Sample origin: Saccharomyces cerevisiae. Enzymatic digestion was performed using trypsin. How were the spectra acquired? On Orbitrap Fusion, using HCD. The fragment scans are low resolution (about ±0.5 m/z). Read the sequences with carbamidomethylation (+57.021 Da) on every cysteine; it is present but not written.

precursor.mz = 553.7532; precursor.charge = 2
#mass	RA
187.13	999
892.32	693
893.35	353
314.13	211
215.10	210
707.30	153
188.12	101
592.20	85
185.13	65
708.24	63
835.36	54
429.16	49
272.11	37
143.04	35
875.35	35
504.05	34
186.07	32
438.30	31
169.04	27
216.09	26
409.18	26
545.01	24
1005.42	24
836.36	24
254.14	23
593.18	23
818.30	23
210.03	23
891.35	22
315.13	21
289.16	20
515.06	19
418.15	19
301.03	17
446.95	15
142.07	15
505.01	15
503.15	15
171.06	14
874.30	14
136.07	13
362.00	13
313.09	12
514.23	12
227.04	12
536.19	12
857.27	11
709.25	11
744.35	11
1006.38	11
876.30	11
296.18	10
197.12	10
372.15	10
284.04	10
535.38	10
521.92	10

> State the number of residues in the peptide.
The peptide is 9 residues long.

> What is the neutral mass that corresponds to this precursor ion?
The neutral mass is 1105.492 Da, from (m/z − 1.00728) × 2.

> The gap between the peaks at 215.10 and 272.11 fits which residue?
The gap equals 57.01 and corresponds to glycine (G), which has a residue mass of 57.02.

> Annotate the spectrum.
[(185.13, "y1 +R[Label:13C(6)15N(4)]"), (314.13, "y2 +E"), (429.16, "y3 +D"), (592.20, "y4 +Y"), (707.30, "y5 +D"), (835.36, "y6 +Q"), (892.32, "y7 +G"), (1005.42, "y8 +L"), (215.10, "b2 +TL"), (272.11, "b3 +G"), (818.30, "y6-NH3"), (409.18, "y6-H2O++"), (875.35, "y7-NH3"), (254.14, "b3-H2O"), (187.13, "a2"), (593.18, "y4 M+1"), (708.24, "y5 M+1"), (836.36, "y6 M+1"), (876.30, "y7-NH3 M+1"), (893.35, "y7 M+1"), (1006.38, "y8 M+1")]

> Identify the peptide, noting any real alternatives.
TLGQDYDER[Label:13C(6)15N(4)] 99%

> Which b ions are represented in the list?
b2 and b3.

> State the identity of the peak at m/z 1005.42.
Ion: y8. m/z: 1005.42. Corresponds to the last 8 residues (LGQDYDER), charge 1+.

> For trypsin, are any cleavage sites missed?
No missed sites.

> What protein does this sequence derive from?
Prohibitin-2 (PHB2, P50085), residues 140 to 148.